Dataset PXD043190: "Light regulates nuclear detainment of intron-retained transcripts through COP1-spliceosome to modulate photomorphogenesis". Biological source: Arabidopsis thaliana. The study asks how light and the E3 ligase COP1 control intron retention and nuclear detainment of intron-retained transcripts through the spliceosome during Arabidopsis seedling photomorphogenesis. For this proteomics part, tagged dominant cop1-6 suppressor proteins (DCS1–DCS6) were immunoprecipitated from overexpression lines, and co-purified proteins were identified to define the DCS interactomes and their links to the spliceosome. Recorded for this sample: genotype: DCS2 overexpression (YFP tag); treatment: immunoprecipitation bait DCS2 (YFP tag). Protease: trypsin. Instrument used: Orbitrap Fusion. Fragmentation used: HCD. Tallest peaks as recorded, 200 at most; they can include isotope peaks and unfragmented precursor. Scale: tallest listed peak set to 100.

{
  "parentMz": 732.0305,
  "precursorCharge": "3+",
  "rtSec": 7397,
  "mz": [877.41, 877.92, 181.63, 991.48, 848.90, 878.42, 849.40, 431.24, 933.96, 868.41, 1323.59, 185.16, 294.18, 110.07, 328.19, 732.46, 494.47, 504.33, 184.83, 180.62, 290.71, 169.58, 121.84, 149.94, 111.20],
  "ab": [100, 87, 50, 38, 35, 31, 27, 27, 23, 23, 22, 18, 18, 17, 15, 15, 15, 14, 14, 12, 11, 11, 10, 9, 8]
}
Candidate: LVDLGFEDDIREVFDHFK, highly likely
Mods: none
Elemental formula: C101H148N24O31
Mass error: -2.1 ppm
Matched intensity: 70%
Backbone bonds with an ion: 6 of 17
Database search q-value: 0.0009
Species: Arabidopsis thaliana
Peak labels: immonium H = 110.07, a2 = 185.16, y2 = 294.18, b3 = 328.19, y3 = 431.24, y13++ = 848.90, y13++ isotope = 849.40, y14-H2O++ = 868.41, y14++ = 877.41, y14++ isotope = 877.92, y14++ 2nd isotope = 878.42, y15++ = 933.96, y16++ = 991.48